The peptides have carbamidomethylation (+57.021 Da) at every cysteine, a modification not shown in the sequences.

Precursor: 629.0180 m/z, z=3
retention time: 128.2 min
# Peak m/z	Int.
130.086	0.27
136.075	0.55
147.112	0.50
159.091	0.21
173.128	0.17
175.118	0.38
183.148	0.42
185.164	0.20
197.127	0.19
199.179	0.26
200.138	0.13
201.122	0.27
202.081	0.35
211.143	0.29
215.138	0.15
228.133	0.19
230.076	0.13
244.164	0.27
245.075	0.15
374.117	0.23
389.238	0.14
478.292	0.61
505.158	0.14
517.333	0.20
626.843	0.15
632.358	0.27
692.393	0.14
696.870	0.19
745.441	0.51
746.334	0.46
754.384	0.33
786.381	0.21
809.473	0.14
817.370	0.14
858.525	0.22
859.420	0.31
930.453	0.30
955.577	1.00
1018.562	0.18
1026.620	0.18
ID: LKDEEMLAPILDKLEK (almost certain, 99%)
Mass error: +2.3 ppm; Share of listed intensity explained: 56%; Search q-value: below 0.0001; Precursor neutral mass: 1884.032 Da; Residues the ladder does not order: L1-M6, L14-E15
Labelled peaks:
mz,ion
130.086,y1-NH3
147.112,y1
183.148,internal-PI-CO
211.143,internal-PI
245.075,internal-DE
374.117,internal-DEE
389.238,y3
478.292,y8++
505.158,internal-DEEM
517.333,y4
632.358,y5
745.441,y6
746.334,b6
858.525,y7
859.420,b7
930.453,b8
955.577,y8
1026.620,y9

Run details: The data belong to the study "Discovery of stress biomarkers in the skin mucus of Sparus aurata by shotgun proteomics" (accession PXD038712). Source organism: Sparus aurata. Enzymatic digestion was performed using trypsin. Instrument: Q Exactive.